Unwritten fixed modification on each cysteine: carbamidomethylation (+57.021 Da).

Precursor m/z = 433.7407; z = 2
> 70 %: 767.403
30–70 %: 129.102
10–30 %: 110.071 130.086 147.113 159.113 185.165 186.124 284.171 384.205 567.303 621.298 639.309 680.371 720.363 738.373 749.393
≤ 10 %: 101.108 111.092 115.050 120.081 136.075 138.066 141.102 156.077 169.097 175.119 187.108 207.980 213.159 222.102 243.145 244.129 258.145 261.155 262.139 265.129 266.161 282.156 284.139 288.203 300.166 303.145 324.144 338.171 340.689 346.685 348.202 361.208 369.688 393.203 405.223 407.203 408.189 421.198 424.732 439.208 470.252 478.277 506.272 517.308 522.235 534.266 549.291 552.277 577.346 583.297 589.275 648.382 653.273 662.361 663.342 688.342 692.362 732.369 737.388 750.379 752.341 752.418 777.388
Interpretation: VSYRVDK
How sure: 0.99
Modified residues: none | Molecular formula: C38H63N11O12 | Theoretical neutral mass: 865.4658 Da | Precursor mass error: +1.2 ppm | Bond coverage: 6 of 6 | Source protein: Titin (TTN, Q8WZ42) | Residues: 13706-13712 | Taxon: Homo sapiens | Precursor neutral mass: 865.467 Da | Residues the ladder does not order: none
Peak annotations: 101.108 = immonium K | 129.102 = y1-H2O | 130.086 = y1-NH3 | 136.075 = immonium Y | 147.113 = y1 | 159.113 = a2 | 169.097 = b2-H2O | 187.108 = b2 | 244.129 = y2-H2O | 262.139 = y2 | 340.689 = y5^2 | 361.208 = y3 | 384.205 = y6^2 | 407.203 = int. SYR | 424.732 = p-H2O^2 | 478.277 = a4 | 506.272 = b4 | 517.308 = y4 | 534.266 = int. YRVD | 662.361 = y5-H2O | 663.342 = y5-NH3 | 680.371 = y5 | 720.363 = b6 | 749.393 = y6-H2O | 750.379 = y6-NH3 | 767.403 = y6

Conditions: This sample is of Homo sapiens origin. Digestion of the proteins employed trypsin. MS/MS on Q Exactive, fragmentation by HCD.